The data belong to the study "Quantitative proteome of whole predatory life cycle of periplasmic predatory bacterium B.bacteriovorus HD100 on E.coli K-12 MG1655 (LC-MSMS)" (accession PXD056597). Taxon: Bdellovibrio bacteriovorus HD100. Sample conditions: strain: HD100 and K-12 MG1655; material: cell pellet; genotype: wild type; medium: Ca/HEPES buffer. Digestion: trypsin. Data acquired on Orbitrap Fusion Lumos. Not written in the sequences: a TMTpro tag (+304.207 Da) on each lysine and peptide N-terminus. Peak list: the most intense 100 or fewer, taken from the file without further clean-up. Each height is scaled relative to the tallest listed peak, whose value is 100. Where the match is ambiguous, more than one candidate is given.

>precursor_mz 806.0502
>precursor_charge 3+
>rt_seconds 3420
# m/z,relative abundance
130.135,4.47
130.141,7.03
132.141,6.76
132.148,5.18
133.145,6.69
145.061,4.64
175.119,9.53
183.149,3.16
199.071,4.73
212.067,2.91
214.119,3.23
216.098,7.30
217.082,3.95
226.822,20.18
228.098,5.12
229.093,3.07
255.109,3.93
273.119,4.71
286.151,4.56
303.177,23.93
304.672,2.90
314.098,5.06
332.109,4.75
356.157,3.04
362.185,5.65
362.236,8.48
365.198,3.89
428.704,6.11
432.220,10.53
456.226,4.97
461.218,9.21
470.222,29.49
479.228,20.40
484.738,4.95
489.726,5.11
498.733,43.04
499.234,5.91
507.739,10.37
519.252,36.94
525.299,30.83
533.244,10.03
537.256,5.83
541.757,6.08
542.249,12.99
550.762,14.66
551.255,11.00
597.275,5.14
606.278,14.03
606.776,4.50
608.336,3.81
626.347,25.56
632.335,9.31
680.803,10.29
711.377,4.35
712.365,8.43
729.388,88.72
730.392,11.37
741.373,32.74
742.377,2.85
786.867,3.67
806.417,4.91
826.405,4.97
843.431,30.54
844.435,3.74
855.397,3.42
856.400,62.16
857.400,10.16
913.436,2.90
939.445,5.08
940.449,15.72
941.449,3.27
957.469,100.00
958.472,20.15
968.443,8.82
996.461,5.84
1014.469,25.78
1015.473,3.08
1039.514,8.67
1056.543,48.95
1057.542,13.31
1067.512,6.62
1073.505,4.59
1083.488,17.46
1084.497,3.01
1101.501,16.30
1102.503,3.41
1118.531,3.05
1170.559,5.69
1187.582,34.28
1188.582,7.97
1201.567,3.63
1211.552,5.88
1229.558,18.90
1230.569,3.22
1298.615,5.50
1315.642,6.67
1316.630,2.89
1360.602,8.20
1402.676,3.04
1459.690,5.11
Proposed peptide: GYTDDTGSQMVNNPLSEQR
Match probability: 99%
Mods: only the fixed ones; Chemical formula: C93[13C]7H159N27[15N]2O38S; Calculated monoisotopic mass: 2415.1297 Da; Explained intensity: 74%; Cleavages seen: 17 of 18; Source protein: Putative outer membrane protein (yiaD, Q6MJK7); Location: 138-156; Species: Bdellovibrio bacteriovorus; Observed mass: 2415.129 Da; Order not shown by the fragments: T6-G7
Peak assignments: [(130.135, "tag reporter"), (130.141, "tag reporter"), (132.141, "tag reporter"), (132.148, "tag reporter"), (133.145, "tag reporter"), (145.061, "int. GS"), (175.119, "y(1)+"), (199.071, "int. TD-H2O"), (214.119, "int. VN"), (216.098, "int. SQ"), (217.082, "int. TD"), (229.093, "int. NN"), (255.109, "int. GSQ-H2O"), (273.119, "int. GSQ"), (286.151, "y(2)-NH3+"), (303.177, "y(2)+"), (314.098, "int. TDD-H2O"), (332.109, "int. TDD"), (362.236, "b(1)+"), (365.198, "y(6)++"), (432.220, "y(3)+"), (519.252, "y(4)+"), (525.299, "b(2)+"), (608.336, "b(3)-H2O+"), (626.347, "b(3)+"), (632.335, "y(5)+"), (711.377, "y(6)-H2O+"), (712.365, "y(6)-NH3+"), (729.388, "y(6)+"), (730.392, "y(6)+ isotope"), (741.373, "b(4)+"), (742.377, "b(4)+ isotope"), (826.405, "y(7)-NH3+"), (843.431, "y(7)+"), (844.435, "y(7)+ isotope"), (856.400, "b(5)+"), (857.400, "b(5)+ isotope"), (939.445, "b(6)-H2O+"), (940.449, "y(8)-NH3+"), (941.449, "y(8)-NH3+ isotope"), (957.469, "y(8)+"), (958.472, "y(8)+ isotope"), (996.461, "b(7)-H2O+"), (1014.469, "b(7)+"), (1015.473, "b(7)+ isotope"), (1039.514, "y(9)-NH3+"), (1056.543, "y(9)+"), (1057.542, "y(9)+ isotope"), (1073.505, "a(8)+"), (1083.488, "b(8)-H2O+"), (1084.497, "b(8)-H2O+ isotope"), (1101.501, "b(8)+"), (1102.503, "b(8)+ isotope"), (1170.559, "y(10)-NH3+"), (1187.582, "y(10)+"), (1188.582, "y(10)+ isotope"), (1201.567, "a(9)+"), (1211.552, "b(9)-H2O+"), (1229.558, "b(9)+"), (1230.569, "b(9)+ isotope"), (1298.615, "y(11)-NH3+"), (1315.642, "y(11)+"), (1360.602, "b(10)+"), (1402.676, "y(12)+")]